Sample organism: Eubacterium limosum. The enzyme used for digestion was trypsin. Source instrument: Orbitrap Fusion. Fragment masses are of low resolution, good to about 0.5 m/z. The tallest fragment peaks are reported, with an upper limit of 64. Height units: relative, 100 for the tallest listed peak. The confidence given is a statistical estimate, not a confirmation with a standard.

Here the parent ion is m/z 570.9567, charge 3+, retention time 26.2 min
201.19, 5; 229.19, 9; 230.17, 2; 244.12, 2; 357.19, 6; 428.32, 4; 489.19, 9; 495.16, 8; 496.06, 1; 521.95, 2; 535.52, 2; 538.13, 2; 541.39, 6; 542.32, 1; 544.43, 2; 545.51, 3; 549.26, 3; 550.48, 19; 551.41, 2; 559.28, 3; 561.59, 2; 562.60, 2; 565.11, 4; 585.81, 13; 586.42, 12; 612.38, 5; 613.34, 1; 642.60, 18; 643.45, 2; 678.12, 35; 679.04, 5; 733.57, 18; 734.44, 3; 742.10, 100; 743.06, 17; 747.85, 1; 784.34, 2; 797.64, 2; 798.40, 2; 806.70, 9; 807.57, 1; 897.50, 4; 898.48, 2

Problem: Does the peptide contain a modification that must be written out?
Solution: None to report.

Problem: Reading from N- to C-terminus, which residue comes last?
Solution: Residue: arginine (R).

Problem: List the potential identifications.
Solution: VEQAIAGELTSGGWHR [0.99]

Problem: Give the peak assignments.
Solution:
a2+ 201.19
b2+ 229.19
b3+ 357.19
b4+ 428.32
y14-H2O+++ 489.19
y14+++ 495.16
y10++ or b11++ 550.48
parent-H2O+++ 565.11
y11++ 585.81
y12++ 642.60
y13++ 678.12
y14++ 742.10
y15++ 806.70

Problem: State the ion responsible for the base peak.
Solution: m/z 742.10 is due to y14++, that is, the last 14 residues (QAIAGELTSGGWHR), charge 2+.

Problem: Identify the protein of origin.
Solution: DUF111 family protein (B2M23_11050, A0AAC9W3G2), residues 66 to 81.